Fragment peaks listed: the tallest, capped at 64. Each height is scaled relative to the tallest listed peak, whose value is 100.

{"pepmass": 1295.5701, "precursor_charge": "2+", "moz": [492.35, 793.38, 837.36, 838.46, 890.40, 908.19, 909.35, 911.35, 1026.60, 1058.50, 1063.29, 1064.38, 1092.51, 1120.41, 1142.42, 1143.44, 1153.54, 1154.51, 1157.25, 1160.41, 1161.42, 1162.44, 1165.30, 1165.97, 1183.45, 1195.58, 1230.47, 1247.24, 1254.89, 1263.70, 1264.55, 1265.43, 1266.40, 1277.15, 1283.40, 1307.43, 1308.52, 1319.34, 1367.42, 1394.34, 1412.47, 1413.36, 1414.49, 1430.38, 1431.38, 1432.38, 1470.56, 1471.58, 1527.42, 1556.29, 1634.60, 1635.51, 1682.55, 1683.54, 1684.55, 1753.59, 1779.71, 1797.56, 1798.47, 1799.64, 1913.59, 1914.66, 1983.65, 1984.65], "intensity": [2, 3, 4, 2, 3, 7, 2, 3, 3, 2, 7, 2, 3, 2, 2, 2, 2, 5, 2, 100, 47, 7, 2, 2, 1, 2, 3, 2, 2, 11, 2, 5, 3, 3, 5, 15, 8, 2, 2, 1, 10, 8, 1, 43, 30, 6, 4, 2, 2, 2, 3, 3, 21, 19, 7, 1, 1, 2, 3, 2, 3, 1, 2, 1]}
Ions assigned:
837.36  y7
1063.29  y9
1160.41  y10
1307.43  y11
1470.56  y12
1682.55  y14
1797.56  y15
1983.65  y17
908.19  b8
1120.41  b10
1283.40  b11
1430.38  b12
1753.59  b15
1142.42  y10-H2O
1265.43  b11-H2O
1412.47  b12-H2O
838.46  y7 isotope
909.35  b8 isotope
1064.38  y9 isotope
1161.42  y10 isotope
1308.52  y11 isotope
1431.38  b12 isotope
1471.58  y12 isotope
1683.54  y14 isotope
1798.47  y15 isotope
1984.65  y17 isotope
Candidates, best first:
1. FLQMSADDPDYFPPESEEFAVR | very likely, 90%
Mods: none; Formula: C117H164N26O39S; Error: -4.4 ppm; Intensity explained: 75%; Protein match: 2-oxoglutarate dehydrogenase complex component E1 (BEMITA_LOCUS5149, A0A9P0F2D5); Precursor neutral mass: 2589.126 Da; Residues the ladder does not order: F1-S5, A6-D7, P9-D10, P14-E15, S16-R22

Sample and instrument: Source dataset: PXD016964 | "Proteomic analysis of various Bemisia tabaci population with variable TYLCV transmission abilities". Sampled organism(s): Bemisia tabaci. Sample details: material: whole adult insects; medium: cotton seedlings. Proteolysis was carried out with trypsin. MS used: LTQ Orbitrap Velos. The fragment scans are low resolution (about ±0.5 m/z).